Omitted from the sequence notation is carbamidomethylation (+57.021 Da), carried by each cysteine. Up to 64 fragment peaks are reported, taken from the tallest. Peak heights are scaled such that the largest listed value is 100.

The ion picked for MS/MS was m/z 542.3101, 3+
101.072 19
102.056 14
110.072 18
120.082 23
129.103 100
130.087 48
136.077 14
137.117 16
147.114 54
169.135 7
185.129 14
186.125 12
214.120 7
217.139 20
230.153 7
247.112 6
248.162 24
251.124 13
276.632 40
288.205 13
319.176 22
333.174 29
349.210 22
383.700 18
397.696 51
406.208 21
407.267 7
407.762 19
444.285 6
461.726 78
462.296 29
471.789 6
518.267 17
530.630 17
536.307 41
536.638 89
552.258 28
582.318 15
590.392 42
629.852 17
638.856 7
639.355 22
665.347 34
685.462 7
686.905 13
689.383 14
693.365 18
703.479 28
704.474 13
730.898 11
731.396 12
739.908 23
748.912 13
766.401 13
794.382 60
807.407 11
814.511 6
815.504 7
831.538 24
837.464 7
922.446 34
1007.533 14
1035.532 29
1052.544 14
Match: HREELEQLKLTTK, probability 0.99
Mods: none
Chemical formula: C70H121N21O23
Calculated monoisotopic mass: 1623.8944 Da
Error: +8.6 ppm
Share of listed intensity explained: 76%
Protein match: Deubiquitinase OTUD6B (OTUD6B, Q8N6M0)
Residues: 63-75
Taxon: Homo sapiens
Order not shown by the fragments: H1-E4
What each peak is: 147.11 is y1; 248.16 is y2; 349.21 is y3; 462.30 is y4; 590.39 is y5; 703.48 is y6; 831.54 is y7; 552.26 is b4; 276.63 is b4(2+); 665.35 is b5; 333.17 is b5(2+); 794.38 is b6; 397.70 is b6(2+); 922.45 is b7; 461.73 is b7(2+); 1035.53 is b8; 518.27 is b8(2+); 582.32 is b9(2+); 638.86 is b10(2+); 689.38 is b11(2+); 739.91 is b12(2+); 129.10 is y1-H2O; 130.09 is y1-NH3; 230.15 is y2-H2O; 444.29 is y4-H2O; 685.46 is y6-H2O; 814.51 is y7-NH3; 407.27 is y7-H2O(2+); 407.76 is y7-NH3(2+); 471.79 is y8-H2O(2+); 629.85 is b10-H2O(2+); 730.90 is b12-H2O(2+); 731.40 is b12-NH3(2+); 1007.53 is a8; 536.31 is parent-H2O(3+); 536.64 is parent-NH3(3+); 101.07 is Imm-Q; 102.06 is Imm-E; 110.07 is Imm-H

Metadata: This sample is of Homo sapiens origin. Sample conditions: extract: whole proteome; method: triplex SILAC (light/medium/heavy), basic reversed-phase fractionation, Q Exactive; silac mix: light DMSO, medium lenalidomide 1 uM, heavy lenalidomide 10 uM; fraction: 23. Digest: trypsin. Tandem mass spectra were obtained by HCD.